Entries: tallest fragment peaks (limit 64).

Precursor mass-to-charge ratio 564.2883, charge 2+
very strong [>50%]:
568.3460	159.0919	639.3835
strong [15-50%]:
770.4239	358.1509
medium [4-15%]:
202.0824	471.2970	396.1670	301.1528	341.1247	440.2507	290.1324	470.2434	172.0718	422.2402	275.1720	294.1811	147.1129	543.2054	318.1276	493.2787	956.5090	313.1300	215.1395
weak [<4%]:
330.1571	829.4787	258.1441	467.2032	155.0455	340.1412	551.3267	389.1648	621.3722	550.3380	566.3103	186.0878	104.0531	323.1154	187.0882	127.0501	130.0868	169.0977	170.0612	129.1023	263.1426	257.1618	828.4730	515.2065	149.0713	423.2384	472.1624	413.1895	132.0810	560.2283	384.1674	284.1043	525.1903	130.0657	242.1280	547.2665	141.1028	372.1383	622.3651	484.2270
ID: GNWMAPPVQK
Conf.: confident
Other contenders: none close
Molecular formula: C51H78N14O13S
Theoretical neutral mass: 1126.5593 Da
Precursor error: +2.4 ppm
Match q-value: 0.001
Cleavage: one end was not made by the enzyme
Ions assigned: 104.0531 -> Imm-M, 129.1023 -> y1-18, 130.0868 -> y1-17, 141.1028 -> int(AP-28), 147.1129 -> y1, 155.0455 -> b2-17, 159.0919 -> Imm-W, 169.0977 -> int(AP), 172.0718 -> b2, 257.1618 -> y2-18, 258.1441 -> y2-17, 275.1720 -> y2, 290.1324 -> int(WM-28), 294.1811 -> int(PPV), 318.1276 -> int(WM), 330.1571 -> a3, 340.1412 -> b3-18, 341.1247 -> b3-17, 358.1509 -> b3, 389.1648 -> int(WMA), 422.2402 -> int(PPVQ), 470.2434 -> y8-17^2, 471.2970 -> y4, 472.1624 -> b4-17, 543.2054 -> b5-17, 560.2283 -> b5, 568.3460 -> y5, 639.3835 -> y6, 770.4239 -> y7, 956.5090 -> y8

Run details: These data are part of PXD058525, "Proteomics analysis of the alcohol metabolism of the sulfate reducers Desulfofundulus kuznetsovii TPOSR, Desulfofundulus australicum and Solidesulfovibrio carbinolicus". The sample: organism: Desulfofundulus kuznetsovii; strain: TPOSR; material: cells; genotype: wild type; treatment: electron donor: lactate (control); dose: 20 mM; time: mid-exponential phase; setting: 55 °C. The digesting enzyme was trypsin. Fragmentation was carried out by HCD, with Orbitrap Exploris 480 as the instrument.